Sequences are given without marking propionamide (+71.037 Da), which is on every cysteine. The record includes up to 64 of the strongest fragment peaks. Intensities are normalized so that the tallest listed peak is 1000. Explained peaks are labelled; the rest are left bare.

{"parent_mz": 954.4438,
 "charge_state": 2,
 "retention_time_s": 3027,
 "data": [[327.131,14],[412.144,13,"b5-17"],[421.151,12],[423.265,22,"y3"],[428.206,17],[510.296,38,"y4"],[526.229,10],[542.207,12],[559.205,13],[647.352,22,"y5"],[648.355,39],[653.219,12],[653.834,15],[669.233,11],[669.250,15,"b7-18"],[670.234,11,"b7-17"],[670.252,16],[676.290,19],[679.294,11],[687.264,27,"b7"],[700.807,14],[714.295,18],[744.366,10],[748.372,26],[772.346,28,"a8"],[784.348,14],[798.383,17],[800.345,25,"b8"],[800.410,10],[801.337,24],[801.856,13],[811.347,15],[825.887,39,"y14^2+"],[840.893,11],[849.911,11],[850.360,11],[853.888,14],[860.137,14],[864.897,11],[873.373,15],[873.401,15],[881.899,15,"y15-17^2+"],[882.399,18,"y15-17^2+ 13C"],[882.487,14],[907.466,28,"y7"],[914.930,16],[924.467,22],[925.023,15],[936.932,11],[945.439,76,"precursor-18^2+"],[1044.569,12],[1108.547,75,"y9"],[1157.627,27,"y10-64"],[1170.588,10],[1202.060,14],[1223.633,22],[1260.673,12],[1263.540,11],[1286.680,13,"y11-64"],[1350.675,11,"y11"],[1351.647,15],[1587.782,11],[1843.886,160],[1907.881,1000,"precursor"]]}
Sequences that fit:
- AGEGNEEISNM(ox)IHSYIK, probability 99%
PTMs: oxidation on M11
Elemental formula: C80H126N22O30S
From protein: Kinesin-like protein KIF21A (KIF21A, Q7Z4S6)
Order not fixed by the main ion series: A1-E3, G4-E6, S9-N10, M11-I12, Y15-K17

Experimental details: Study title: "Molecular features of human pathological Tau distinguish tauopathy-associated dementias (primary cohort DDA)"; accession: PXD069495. Sample organism: Homo sapiens. Recorded for this sample: material: cerebral cortex; clinical group: chronic traumatic encephalopathy; extract: sarkosyl-insoluble fraction. Digestion of the proteins employed trypsin. The instrument in this experiment was timsTOF Pro.